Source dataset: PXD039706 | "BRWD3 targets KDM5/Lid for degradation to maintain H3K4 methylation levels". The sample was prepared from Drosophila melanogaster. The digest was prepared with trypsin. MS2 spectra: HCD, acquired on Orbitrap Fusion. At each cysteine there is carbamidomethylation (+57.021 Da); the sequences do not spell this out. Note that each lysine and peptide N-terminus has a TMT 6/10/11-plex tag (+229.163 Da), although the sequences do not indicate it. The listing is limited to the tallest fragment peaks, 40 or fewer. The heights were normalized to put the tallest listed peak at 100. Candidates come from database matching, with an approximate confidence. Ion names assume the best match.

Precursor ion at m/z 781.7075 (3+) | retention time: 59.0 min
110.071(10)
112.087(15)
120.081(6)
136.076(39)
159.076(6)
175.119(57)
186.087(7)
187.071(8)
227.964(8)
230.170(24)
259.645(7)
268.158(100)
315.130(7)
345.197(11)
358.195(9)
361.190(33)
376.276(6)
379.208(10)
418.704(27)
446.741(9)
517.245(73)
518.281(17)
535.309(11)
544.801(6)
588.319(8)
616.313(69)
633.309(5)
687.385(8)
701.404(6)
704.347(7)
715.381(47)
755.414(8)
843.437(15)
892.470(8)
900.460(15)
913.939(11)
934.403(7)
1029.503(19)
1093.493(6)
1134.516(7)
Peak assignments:
m/z 268.158: y4^2
m/z 517.245: b3
m/z 616.313: b4
m/z 175.119: y1
m/z 715.381: b5
m/z 136.076: immonium Y
m/z 361.190: y6^2
m/z 418.704: y7^2
m/z 230.170: tag ion
m/z 1029.503: b8
m/z 518.281: y4-NH3
m/z 843.437: b6
m/z 900.460: b7
m/z 112.087: immonium R-NH3
m/z 913.939: y16^2
m/z 535.309: y4
m/z 345.197: b1
m/z 588.319: a4
m/z 687.385: a5
m/z 187.071: int GE
m/z 1134.516: y10-NH3
m/z 934.403: y8-NH3
m/z 259.645: y4-NH3^2
m/z 186.087: int QG
m/z 315.130: int QGE
m/z 704.347: y6-NH3
m/z 159.076: int GE-CO
m/z 120.081: immonium F
m/z 633.309: y5-NH3
Peptide: DGDVVQGEYSLDDADGFRR 0.99
Molecular formula: C96[13C]4H152N27[15N]O37; Calculated mass: 2342.0978 Da; Share of listed intensity explained: 89%; Bond coverage: 11 of 18; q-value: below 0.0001